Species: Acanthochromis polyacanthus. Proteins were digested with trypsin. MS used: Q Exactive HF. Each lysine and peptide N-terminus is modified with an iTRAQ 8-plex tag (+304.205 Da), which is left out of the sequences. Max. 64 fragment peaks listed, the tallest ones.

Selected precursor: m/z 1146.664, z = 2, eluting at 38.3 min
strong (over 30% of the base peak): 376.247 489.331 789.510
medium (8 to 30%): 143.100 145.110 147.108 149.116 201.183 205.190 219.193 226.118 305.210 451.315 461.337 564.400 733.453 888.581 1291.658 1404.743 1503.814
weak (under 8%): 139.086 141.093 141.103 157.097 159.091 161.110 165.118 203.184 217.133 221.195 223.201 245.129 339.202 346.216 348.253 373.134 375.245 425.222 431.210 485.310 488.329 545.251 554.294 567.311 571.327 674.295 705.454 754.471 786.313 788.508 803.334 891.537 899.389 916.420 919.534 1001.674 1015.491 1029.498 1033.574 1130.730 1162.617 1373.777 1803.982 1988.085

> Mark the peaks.
y1 +K: 451.32
y2 +I: 564.40
y4 +PQ: 789.51
y5 +V: 888.58
y6 +I: 1001.67
y9 +NEE: 1373.78
y12 +PFW: 1803.98
b1 +A: 376.25
b2 +L: 489.33
b4 +PF: 733.45
b5 +W: 919.53
b6 +N: 1033.57
b7 +E: 1162.62
b8 +E: 1291.66
b9 +I: 1404.74
b10 +V: 1503.81
a1: 348.25
a2: 461.34
a4: 705.45
a5: 891.54
internal PF-CO: 217.13
internal PQ: 226.12
internal PF: 245.13
internal PQI: 339.20
internal NEE: 373.13
internal PFWN: 545.25
internal PFWNE: 674.30
internal PFWNEE: 803.33
imm W: 159.09
intact tag: 305.21

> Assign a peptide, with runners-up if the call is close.
ALPFWNEEIVPQIK (99%)

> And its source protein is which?
Phosphoglycerate mutase (A0A3Q1G514), residues 163 to 176.

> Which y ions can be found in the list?
y1, y2, y4, y5, y6, y9 and y12.

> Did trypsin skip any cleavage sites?
Missed cleavages: none.

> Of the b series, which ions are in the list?
b1, b2, b4, b5, b6, b7, b8, b9 and b10.